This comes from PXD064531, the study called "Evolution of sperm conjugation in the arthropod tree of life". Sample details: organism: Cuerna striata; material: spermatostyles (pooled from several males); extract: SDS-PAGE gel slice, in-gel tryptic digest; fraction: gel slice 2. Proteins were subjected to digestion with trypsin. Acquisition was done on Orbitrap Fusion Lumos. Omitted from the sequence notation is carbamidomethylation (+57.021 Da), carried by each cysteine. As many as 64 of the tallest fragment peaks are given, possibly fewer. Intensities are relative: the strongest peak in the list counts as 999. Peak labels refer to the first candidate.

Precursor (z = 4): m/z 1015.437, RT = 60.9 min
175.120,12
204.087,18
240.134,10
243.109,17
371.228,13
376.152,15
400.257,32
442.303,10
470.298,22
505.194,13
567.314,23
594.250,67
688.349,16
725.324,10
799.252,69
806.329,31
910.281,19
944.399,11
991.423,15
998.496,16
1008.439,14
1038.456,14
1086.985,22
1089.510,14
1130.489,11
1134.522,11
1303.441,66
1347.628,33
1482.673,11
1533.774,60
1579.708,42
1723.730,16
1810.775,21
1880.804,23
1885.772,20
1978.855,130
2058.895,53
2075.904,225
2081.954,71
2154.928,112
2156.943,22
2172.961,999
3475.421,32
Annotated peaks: 175.120 y1 +R | 594.250 y4 +VCC | 806.329 y6 +PD | 1347.628 y11 | 1723.730 y14 +SCE | 1810.775 y15 +S | 1978.855 y17 +PA | 2075.904 y18 +P | 1038.456 y18 2+ | 2172.961 y19 +P | 1086.985 y19 2+ | 371.228 b3 +KLE | 470.298 b4 +V | 1130.489 y9-NH3 | 2058.895 y18-NH3 | 567.314 b5-NH3 | 442.303 a4 | 376.152 internal PYD | 505.194 internal PYDE | 799.252 internal PCECHD
Leading candidate: KLEVNPYDEPCECHDPPPASSCESLANRPDVCCR
Confidence: 90%
Could also be: none close
Chemical formula: C165H256N50O60S5 | Calculated mass: 4057.7121 Da | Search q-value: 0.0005 | Source protein: Uncharacterized protein (g.8923, A0A1B6GQ14) | Position in protein: 99-132 | Precursor neutral mass: 4057.719 Da | Order not shown by the fragments: K1-E3, N5-D15, P18-A19, S21-E23, S24-R28, P29-D30, V31-C33